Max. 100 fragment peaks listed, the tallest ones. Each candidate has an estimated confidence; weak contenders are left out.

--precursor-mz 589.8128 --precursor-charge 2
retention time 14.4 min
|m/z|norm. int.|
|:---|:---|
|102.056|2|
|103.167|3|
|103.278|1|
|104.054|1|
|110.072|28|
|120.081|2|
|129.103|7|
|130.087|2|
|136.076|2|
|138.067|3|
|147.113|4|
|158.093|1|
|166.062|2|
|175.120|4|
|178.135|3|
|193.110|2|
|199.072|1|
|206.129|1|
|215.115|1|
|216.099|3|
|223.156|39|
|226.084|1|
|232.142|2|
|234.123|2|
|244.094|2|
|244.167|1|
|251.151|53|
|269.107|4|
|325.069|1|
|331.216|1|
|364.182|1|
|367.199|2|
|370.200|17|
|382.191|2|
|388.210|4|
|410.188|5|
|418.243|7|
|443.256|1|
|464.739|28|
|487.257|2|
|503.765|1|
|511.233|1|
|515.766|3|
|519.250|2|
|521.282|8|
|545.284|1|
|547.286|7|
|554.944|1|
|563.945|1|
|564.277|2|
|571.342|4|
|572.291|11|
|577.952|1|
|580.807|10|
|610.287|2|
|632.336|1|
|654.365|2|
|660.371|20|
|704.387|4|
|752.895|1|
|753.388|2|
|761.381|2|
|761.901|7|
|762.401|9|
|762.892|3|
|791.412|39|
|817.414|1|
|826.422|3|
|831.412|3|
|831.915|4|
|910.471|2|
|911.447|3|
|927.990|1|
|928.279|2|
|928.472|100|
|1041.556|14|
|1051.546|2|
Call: HLHMLESVGR
Match confidence: 99%
Mods: none
Monoisotopic mass: 1177.6026 Da
Explained intensity: 76%
Bonds covered: 8 of 9
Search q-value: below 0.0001
Protein match: Glu/Leu/Phe/Val dehydrogenase family protein (DVU_0964, Q72DG5)
Measured neutral mass: 1177.611 Da
Marked peaks: [(102.056, "Imm-E"), (104.054, "Imm-M"), (110.072, "Imm-H"), (158.093, "y1-NH3"), (175.120, "y1"), (215.115, "y2-NH3"), (223.156, "a2"), (232.142, "y2"), (251.151, "b2"), (269.107, "int HM"), (370.200, "b3-H2O"), (382.191, "int LHM"), (388.210, "b3"), (418.243, "y4"), (464.739, "y8^2"), (511.233, "int HMLE"), (519.250, "b4"), (521.282, "y9^2"), (547.286, "y5"), (580.807, "parent-H2O^2"), (632.336, "b5"), (660.371, "y6"), (761.381, "b6"), (791.412, "y7"), (911.447, "y8-NH3"), (928.472, "y8"), (1041.556, "y9")]

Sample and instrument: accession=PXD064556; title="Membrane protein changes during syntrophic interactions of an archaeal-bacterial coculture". Species in the dataset: Nitratidesulfovibrio vulgaris str. Hildenborough and Methanococcus maripaludis S2. Peptides were generated by digestion with trypsin. The instrument in this experiment was Orbitrap Exploris 480; ions were fragmented by HCD.